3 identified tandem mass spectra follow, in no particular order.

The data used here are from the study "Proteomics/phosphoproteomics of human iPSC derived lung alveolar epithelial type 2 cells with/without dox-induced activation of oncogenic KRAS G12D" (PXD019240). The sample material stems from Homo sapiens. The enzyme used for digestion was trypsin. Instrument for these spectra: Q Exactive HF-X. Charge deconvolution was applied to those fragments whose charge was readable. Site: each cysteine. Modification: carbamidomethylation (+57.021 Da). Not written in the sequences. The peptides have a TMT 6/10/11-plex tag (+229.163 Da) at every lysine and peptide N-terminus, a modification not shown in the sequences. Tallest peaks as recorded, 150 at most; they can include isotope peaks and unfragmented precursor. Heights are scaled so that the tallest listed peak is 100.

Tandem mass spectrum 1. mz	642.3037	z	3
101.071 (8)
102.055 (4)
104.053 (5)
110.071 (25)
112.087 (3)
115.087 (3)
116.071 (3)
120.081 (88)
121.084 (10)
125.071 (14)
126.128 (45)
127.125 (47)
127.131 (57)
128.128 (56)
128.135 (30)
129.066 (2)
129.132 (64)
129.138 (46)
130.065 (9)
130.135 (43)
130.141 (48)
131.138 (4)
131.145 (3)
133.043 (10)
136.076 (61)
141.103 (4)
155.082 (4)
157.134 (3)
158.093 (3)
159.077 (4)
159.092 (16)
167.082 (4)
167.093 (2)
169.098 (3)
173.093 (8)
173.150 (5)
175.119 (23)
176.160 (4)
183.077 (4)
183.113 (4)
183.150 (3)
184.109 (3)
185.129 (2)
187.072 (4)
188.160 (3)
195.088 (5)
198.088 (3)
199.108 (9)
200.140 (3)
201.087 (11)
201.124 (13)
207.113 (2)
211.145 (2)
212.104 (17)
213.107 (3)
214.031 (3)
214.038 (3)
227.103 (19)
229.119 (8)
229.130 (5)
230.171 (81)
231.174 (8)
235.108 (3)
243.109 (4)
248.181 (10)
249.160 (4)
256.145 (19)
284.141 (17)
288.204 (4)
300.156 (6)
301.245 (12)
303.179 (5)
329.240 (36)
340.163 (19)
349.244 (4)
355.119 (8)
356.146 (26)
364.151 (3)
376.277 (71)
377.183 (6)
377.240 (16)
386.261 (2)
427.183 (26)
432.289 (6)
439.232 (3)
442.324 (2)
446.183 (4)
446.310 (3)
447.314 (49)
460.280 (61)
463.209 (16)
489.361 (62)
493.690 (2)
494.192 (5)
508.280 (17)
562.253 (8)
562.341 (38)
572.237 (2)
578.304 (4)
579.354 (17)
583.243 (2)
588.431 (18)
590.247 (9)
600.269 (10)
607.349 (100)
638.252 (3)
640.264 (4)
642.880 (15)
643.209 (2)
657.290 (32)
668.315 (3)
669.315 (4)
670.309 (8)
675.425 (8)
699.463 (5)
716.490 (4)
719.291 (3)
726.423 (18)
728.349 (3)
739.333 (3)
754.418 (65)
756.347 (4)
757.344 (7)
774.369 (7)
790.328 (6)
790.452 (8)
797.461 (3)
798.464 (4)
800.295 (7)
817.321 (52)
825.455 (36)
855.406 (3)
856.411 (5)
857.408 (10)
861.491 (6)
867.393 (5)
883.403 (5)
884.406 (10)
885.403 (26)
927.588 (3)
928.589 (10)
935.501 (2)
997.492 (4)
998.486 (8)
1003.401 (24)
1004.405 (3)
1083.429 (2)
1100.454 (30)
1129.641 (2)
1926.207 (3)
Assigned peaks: 175.119: y1 +R, 303.179: y2 +Q, 463.209: y3 +C, 600.269: y4 +H, 657.290: y5 +G, 817.321: y6 +C, 1003.401: y7 +W, 1100.454: y8 +P, 329.240: b1 +V, 460.280: b2 +M, 607.349: b3 +F, 754.418: b4 +F, 825.455: b5 +A, 158.093: y1-NH3, 446.183: y3-NH3, 583.243: y4-NH3, 640.264: y5-NH3, 800.295: y6-NH3, 493.690: y7-NH3 2+, 1083.429: y8-NH3, 790.328: y12-NH3 2+, 867.393: b12-NH3 2+, 301.245: a1, 432.289: a2, 579.354: a3, 726.423: a4, 797.461: a5, 141.103: int(AP-CO), 167.093: int(GH-CO), 169.098: int(AP), 195.088: int(GH), 256.145: int(PW-CO), 284.141: int(PW), 355.119: int(CGH), 638.252: int(PWCGH), 101.071: immonium Q, 104.053: immonium M, 110.071: immonium H, 112.087: immonium R-NH3, 120.081: immonium F, 133.043: immonium C(cam), 159.092: immonium W, 230.171: whole tag, 126.128: reporter ion, 127.125: reporter ion, 127.131: reporter ion, 128.128: reporter ion, 128.135: reporter ion, 129.132: reporter ion, 129.138: reporter ion, 130.135: reporter ion, 130.141: reporter ion, 131.138: reporter ion, 131.145: reporter ion, 121.084: immonium F isotope, 231.174: whole tag isotope, 1004.405: y7 isotope
Peptide matches:
1. VMFFAPWCGHCQR: confident
PTMs: only the fixed ones | Elemental formula: C84[13C]4H126N23[15N]O19S3 | Cleavages seen: 12 of 12

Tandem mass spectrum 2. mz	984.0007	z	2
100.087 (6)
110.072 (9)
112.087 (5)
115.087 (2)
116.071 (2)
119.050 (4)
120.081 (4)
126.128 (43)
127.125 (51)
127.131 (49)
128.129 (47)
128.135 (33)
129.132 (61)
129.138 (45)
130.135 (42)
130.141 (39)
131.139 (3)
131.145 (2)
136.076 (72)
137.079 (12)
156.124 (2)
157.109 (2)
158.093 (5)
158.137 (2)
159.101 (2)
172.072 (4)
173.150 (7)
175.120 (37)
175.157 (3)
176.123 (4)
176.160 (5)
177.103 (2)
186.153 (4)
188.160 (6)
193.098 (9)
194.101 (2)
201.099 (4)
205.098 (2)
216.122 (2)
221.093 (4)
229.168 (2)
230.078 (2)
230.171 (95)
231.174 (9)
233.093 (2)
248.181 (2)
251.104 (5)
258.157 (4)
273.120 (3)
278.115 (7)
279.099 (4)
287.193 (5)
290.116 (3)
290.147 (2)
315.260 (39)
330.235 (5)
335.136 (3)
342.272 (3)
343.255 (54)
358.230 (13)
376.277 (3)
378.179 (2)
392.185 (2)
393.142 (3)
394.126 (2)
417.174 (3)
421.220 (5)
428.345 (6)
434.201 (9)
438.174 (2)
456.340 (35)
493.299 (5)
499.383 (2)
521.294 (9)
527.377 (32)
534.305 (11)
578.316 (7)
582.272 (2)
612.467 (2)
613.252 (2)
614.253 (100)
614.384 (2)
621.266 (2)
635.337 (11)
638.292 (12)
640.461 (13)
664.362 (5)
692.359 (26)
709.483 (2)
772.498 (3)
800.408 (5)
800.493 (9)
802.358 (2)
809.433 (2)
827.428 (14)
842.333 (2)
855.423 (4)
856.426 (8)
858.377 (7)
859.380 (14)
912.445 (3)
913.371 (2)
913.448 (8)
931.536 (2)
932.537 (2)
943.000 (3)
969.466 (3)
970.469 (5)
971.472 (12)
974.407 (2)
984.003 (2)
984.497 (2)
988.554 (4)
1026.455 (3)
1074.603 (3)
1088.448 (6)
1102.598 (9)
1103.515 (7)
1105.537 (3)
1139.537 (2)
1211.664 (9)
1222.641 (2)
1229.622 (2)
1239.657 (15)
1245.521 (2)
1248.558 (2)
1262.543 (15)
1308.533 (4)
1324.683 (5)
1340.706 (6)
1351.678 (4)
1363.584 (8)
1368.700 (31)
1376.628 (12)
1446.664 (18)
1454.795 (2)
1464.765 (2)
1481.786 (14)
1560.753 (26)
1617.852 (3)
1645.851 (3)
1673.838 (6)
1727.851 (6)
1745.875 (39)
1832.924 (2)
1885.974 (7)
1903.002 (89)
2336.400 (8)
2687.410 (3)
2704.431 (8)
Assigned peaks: 175.120: y1 +R, 343.255: b1 +I, 456.340: b2 +L, 527.377: b3 +A, 640.461: b4 +L, 800.493: b5 +C, 931.536: b6 +M, 988.554: b7 +G, 1102.598: b8 +N, 1239.657: b9 +H, 1368.700: b10 +E, 1481.786: b11 +L, 157.109: y1-H2O, 158.093: y1-NH3, 258.157: y2-CH4SO, 421.220: y3-CH4SO, 534.305: y4-CH4SO, 800.408: y6-CH4SO, 971.472: y8-CH4SO, 1262.543: y10-CH4SO, 1308.533: y10-H2O, 1446.664: y12-CH4SO, 1222.641: b9-NH3, 1351.678: b10-NH3, 1464.765: b11-NH3, 315.260: a1, 428.345: a2, 499.383: a3, 612.467: a4, 772.498: a5, 1074.603: a8, 1211.664: a9, 1340.706: a10, 438.174: int(GNHE), 110.072: immonium H, 112.087: immonium R-NH3, 136.076: immonium Y, 230.171: whole tag, 126.128: reporter ion, 127.125: reporter ion, 127.131: reporter ion, 128.129: reporter ion, 128.135: reporter ion, 129.132: reporter ion, 129.138: reporter ion, 130.135: reporter ion, 130.141: reporter ion, 131.139: reporter ion, 131.145: reporter ion, 137.079: immonium Y isotope, 176.123: y1 isotope, 231.174: whole tag isotope, 932.537: b6 isotope
Peptide matches:
1. ILALCMGNHELYM[Oxidation]R as its M+1 isotope: confident
PTMs: oxidation on M13 | Elemental formula: C82[13C]4H141N22[15N]O23S3 | Cleavages seen: 12 of 13

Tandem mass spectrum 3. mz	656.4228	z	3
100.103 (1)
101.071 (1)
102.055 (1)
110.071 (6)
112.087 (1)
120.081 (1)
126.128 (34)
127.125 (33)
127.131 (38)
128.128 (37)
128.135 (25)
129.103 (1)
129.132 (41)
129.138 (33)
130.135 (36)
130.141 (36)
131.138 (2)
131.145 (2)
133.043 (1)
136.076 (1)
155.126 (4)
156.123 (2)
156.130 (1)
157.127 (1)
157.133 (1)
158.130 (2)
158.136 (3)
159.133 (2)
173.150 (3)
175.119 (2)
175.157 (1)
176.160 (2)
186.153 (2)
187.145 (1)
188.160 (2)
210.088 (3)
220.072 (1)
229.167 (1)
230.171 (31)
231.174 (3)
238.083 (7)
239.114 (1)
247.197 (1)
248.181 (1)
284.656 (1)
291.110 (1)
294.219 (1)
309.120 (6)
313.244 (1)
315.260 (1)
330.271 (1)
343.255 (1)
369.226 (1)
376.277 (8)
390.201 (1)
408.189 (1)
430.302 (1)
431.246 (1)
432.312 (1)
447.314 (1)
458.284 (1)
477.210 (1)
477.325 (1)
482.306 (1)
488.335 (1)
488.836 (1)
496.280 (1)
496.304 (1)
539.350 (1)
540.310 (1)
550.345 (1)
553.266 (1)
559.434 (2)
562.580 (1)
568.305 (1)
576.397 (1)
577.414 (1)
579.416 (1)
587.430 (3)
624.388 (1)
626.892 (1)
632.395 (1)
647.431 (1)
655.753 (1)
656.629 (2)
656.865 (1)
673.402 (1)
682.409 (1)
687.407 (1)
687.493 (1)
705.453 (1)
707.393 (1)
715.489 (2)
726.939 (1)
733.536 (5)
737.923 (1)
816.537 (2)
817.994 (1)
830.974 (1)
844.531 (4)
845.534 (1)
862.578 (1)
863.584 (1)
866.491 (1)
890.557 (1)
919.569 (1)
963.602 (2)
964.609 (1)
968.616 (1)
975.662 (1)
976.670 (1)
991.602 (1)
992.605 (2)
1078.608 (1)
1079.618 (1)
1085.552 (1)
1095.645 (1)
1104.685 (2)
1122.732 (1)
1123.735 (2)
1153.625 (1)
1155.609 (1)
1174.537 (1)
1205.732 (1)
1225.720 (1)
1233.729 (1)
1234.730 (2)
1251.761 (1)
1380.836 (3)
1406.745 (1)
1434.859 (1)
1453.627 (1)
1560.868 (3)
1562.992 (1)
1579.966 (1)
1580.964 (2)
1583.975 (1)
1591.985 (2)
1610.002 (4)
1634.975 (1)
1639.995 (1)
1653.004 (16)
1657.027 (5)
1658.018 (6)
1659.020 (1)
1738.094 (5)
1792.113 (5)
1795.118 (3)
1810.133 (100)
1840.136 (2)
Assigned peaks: 376.277: y1 +K, 733.536: y2 +K, 862.578: y3 +E, 975.662: y4 +L, 488.335: y4 2+, 1122.732: y5 +F, 587.430: b1 +K, 294.219: b1 2+, 715.489: b2 +Q, 844.531: b3 +E, 991.602: b4 +F, 496.304: b4 2+, 1104.685: b5 +L, 1233.729: b6 +E, 559.434: a1, 687.493: a2, 816.537: a3, 963.602: a4, 1205.732: a6, 101.071: immonium Q, 102.055: immonium E, 120.081: immonium F, 230.171: whole tag, 126.128: reporter ion, 127.125: reporter ion, 127.131: reporter ion, 128.128: reporter ion, 128.135: reporter ion, 129.132: reporter ion, 129.138: reporter ion, 130.135: reporter ion, 130.141: reporter ion, 131.138: reporter ion, 131.145: reporter ion, 231.174: whole tag isotope, 488.836: y4 2+ isotope, 845.534: b3 isotope, 863.584: y3 isotope, 964.609: a4 isotope, 976.670: y4 isotope, 992.605: b4 isotope, 1123.735: y5 isotope, 1234.730: b6 isotope
Peptide matches:
1. KQEFLEKK as its M+1 isotope: fairly confident
PTMs: only the fixed ones | Elemental formula: C80[13C]16H160N16[15N]4O22 | Cleavages seen: 7 of 7